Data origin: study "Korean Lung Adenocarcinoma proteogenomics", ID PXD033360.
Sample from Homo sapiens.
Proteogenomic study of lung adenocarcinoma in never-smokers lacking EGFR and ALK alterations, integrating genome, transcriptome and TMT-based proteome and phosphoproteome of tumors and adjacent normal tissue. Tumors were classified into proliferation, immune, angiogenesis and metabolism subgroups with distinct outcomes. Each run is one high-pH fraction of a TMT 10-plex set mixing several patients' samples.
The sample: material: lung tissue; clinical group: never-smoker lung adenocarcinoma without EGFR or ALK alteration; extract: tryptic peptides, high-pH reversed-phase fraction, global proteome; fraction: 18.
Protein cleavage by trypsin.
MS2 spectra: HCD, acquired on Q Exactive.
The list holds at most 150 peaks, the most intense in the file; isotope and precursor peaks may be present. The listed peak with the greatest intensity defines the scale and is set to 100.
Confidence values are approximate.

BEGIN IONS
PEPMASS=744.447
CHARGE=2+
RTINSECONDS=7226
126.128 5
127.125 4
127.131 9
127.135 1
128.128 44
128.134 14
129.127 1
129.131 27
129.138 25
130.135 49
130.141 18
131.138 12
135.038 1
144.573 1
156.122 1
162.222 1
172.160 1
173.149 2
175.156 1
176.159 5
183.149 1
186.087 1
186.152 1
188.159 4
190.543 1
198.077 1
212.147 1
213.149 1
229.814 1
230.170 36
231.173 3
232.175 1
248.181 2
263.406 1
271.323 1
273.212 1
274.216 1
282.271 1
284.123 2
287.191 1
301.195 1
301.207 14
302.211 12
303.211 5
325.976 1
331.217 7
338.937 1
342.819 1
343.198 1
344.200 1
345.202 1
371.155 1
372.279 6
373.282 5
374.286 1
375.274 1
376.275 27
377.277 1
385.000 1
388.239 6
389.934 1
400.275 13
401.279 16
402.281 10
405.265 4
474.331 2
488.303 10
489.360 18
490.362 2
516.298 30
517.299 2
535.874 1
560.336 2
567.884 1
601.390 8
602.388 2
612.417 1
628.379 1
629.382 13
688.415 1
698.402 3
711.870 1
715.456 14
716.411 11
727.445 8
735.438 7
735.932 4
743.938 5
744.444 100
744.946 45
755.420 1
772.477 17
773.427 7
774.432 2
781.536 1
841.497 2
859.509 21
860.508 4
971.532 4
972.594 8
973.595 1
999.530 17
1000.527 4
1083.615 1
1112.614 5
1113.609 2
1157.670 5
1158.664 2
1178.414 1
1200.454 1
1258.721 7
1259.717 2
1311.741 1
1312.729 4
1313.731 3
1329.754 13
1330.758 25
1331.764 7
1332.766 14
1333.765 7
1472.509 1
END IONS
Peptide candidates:
#1 [TMT6plex]-TGQISGPEIK[TMT6plex] (prob. 0.99)
Share of listed intensity explained: 73%; Source protein: Neuroblast differentiation-associated protein AHNAK (AHNAK, Q09666); Residues: 5515-5524; Order not fixed by the main ion series: P7-E8
Annotation: y1 (376.275), y2 (489.360), y4 (715.456), y5 (772.477), y6 (859.509), y7 (972.594), y9 (1157.670), b1 (331.217), b2 (388.239), b3 (516.298), b4 (629.382), b5 (716.411), b8 (999.530), b9 (1112.614), y6-H2O (841.497), y8-NH3 (1083.615), b5-H2O (698.402), b6-H2O (755.420), a3 (488.303), a4 (601.390), a5 (688.415), a8 (971.532), prec-H2O^2 (735.438), prec^2 (744.444), int GQ (186.087), int GPE (284.123), int SGPE (371.155), tag ion (230.170), reporter ion (126.128), reporter ion (127.125), reporter ion (127.131), reporter ion (127.135), reporter ion (128.128), reporter ion (128.134), reporter ion (129.127), reporter ion (129.131), reporter ion (129.138), reporter ion (130.135), reporter ion (130.141), reporter ion (131.138), tag ion isotope (231.173), tag ion 2nd isotope (232.175), y1 isotope (377.277), y2 isotope (490.362), b3 isotope (517.299), a4 isotope (602.388), prec^2 isotope (744.946), y6 isotope (860.508), y7 isotope (973.595), b8 isotope (1000.527), b9 isotope (1113.609), y9 isotope (1158.664)